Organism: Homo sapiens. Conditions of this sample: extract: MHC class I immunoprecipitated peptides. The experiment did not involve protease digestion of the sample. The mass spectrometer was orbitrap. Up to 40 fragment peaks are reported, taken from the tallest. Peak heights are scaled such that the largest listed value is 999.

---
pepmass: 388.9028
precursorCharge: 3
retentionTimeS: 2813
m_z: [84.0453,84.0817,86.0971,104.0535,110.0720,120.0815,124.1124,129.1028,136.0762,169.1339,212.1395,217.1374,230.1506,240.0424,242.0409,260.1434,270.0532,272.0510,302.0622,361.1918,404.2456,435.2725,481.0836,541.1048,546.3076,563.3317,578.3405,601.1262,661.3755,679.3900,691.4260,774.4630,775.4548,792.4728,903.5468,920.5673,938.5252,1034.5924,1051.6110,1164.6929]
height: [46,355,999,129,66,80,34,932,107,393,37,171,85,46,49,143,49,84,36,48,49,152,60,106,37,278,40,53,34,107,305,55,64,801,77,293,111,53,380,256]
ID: LMKTKQFRL - high, 99%
PTMs: none
Molecular formula: C53H93N15O12S
Theoretical neutral mass: 1163.6849 Da
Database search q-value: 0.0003
From protein: Dual specificity protein phosphatase 5 (DUSP5, Q16690)
Taxon: Homo sapiens
Matched peaks: [(84.05, "Q-17 immonium"), (84.08, "K-17 immonium"), (86.10, "L/I immonium"), (104.05, "M immonium"), (120.08, "F immonium"), (212.14, "KT-18 internal"), (217.14, "a2"), (230.15, "KT internal"), (260.14, "MK internal"), (361.19, "MKT internal"), (435.27, "y3"), (546.31, "y4-17"), (563.33, "y4"), (691.43, "y5"), (774.46, "y6-18"), (775.45, "y6-17"), (792.47, "y6"), (903.55, "y7-17"), (920.57, "y7"), (1034.59, "y8-17"), (1051.61, "y8"), (1164.69, "p")]